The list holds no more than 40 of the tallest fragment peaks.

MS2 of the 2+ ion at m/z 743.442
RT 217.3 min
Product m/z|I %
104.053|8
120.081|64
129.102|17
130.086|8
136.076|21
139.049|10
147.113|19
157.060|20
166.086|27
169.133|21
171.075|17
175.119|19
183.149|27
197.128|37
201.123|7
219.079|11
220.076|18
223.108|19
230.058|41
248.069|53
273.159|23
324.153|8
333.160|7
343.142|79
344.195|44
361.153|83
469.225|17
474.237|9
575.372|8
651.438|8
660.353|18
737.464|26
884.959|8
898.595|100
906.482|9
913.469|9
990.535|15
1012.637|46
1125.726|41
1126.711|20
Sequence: C(+57.02)SILNPLLTLLTK (99%)
Elemental formula: C67H120N16O19S
Intensity explained: 51%
Observed mass: 1484.869 Da
Residues the ladder does not order: C1-S2, P6-L8, T9-T12
Labelled peaks: 147.113: y1+ | 575.372: y5+ | 898.595: y8+ | 1012.637: y9+ | 1125.726: y10+ | 248.069: b2+ | 361.153: b3+ | 474.237: b4+ | 129.102: y1-H2O+ | 130.086: y1-NH3+ | 230.058: b2-H2O+ | 343.142: b3-H2O+ | 220.076: a2+ | 333.160: a3+ | 201.123: internal-SI

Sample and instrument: Source species: Homo sapiens. Conditions of this sample: strain: K562; treatment: none (nuclear proteome); extract: nuclear extract, FASP digest; method: label-free, SAX fractionation; fraction: SAX pH 3. Note that fragmentation was by HCD.